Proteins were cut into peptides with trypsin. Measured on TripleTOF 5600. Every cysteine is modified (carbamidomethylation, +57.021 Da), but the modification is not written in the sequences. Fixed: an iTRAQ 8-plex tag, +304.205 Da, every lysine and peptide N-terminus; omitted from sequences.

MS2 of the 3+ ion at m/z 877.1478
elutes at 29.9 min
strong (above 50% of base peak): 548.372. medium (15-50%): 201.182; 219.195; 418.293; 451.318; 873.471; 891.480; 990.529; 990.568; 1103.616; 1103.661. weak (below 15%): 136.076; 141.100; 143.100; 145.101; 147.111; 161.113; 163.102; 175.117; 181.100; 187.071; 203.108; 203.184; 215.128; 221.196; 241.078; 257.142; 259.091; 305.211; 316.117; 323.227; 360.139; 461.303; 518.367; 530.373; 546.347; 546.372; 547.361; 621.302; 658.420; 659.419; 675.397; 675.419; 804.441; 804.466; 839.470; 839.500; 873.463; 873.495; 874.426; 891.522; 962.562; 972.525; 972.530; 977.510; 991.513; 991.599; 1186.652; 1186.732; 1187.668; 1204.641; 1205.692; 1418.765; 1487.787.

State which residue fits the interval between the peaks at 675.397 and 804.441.
The match is glutamate (E): gap 129.044, residue mass 129.043.

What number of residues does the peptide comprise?
18 residues in total.

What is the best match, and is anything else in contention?
LQEESVLTATEEGVYQPK (99%)

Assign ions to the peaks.
y1+: 451.32
y2+: 548.37
y4+: 839.50
b1+: 418.29
b2+: 546.35
b3+: 675.40
b4+: 804.44
b5+: 891.48
b6+: 990.53
b7+: 1103.62
y3-H2O+: 658.42
b5-H2O+: 873.46
b6-H2O+: 972.53
b8-H2O+: 1186.65
b8-NH3+: 1187.67
b11-H2O+: 1487.79
a2+: 518.37
int(EG): 187.07
int(EE): 259.09
int(TEE): 360.14
imm. Y: 136.08
intact tag: 305.21

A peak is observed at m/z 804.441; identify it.
m/z 804.441 is labelled b4+, which refers to the first 4 residues (LQEE), charge 1+.

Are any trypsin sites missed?
None were missed.

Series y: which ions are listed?
y1, y2 and y4.

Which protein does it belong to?
RNA helicase (Ahy_A02g005841, A0A445E8L3), residues 98 to 115 (other genes whose proteins hold it: 1).